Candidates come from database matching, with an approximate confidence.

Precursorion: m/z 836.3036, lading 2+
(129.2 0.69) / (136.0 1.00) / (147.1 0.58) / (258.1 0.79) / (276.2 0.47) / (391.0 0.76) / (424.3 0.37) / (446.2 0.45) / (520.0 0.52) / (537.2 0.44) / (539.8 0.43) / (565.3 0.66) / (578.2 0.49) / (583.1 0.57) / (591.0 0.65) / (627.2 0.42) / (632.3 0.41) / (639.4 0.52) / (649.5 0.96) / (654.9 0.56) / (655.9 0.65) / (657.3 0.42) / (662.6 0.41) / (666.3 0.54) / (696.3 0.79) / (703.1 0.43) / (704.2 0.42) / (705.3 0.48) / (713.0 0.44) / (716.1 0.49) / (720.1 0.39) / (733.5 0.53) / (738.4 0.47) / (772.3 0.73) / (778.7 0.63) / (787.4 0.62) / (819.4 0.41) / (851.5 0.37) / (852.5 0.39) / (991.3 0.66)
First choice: KDDSHS(ph)AEDSEDEK (weak); alternatively KDDSHSAEDS(ph)EDEK (weak)
Localization is not certain.
Species: Mus musculus; Measured neutral mass: 1670.593 Da
Ion assignments under the best match:
| m/z | ion |
|---|---|
| 147.1 | y1 |
| 276.2 | y2 |
| 391.0 | y3 |
| 446.2 | b4 |
| 520.0 | y4 |
| 583.1 | b5 |
| 657.3 | y11^2 |
| 772.3 | y13^2 |
| 787.4 | p-H3PO4^2 |
| 991.3 | y9-H3PO4 |

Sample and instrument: This one is from Mus musculus. Experimental condition: material: endothelial cells; extract: phosphopeptide enrichment, TiO2. The instrument was Orbitrap Fusion Lumos. Fragments were measured at unit resolution, so match them within 0.5 m/z.